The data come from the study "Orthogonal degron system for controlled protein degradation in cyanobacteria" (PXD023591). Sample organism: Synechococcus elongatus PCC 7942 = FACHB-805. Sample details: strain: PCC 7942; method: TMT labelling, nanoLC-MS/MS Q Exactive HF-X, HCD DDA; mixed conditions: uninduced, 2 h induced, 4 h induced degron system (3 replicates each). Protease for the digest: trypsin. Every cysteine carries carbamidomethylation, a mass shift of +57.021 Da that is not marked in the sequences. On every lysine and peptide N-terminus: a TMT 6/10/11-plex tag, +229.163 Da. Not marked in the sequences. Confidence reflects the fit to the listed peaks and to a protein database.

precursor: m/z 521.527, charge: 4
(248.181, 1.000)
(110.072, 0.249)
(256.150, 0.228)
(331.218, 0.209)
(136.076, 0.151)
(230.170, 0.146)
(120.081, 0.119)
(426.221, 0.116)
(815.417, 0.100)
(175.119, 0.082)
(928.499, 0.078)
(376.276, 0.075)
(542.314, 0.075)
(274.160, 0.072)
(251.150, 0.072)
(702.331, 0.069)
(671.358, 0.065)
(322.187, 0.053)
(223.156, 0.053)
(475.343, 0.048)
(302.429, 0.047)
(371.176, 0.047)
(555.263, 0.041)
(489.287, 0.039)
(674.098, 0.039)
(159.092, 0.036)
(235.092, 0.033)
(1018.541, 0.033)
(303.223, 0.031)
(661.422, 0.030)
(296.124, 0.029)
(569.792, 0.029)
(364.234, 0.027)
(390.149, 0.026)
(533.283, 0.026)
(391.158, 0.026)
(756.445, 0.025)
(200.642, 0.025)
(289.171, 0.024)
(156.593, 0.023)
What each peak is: 110.072 (immonium H) | 120.081 (immonium F) | 136.076 (immonium Y) | 156.593 (y2++) | 175.119 (y1) | 223.156 (IH-CO internal) | 230.170 (intact tag) | 251.150 (IH internal) | 303.223 (a1) | 322.187 (AIH internal) | 331.218 (b1) | 364.234 (IHL internal) | 426.221 (y4) | 533.283 (y9++) | 542.314 (b3) | 555.263 (y5) | 569.792 (b8-NH3++) | 671.358 (b4) | 702.331 (y6) | 815.417 (y7) | 928.499 (y8) | 1018.541 (b7)
Top candidate: TPNEYAIHLLFEGGHR
Assignment confidence: almost certain, 99%
PTMs: only the fixed ones; Calculated mass: 2082.0850 Da; Intensity explained: 50%; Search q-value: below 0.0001; Neutral mass: 2082.079 Da; Order not shown by the fragments: P2-N3, Y5-I7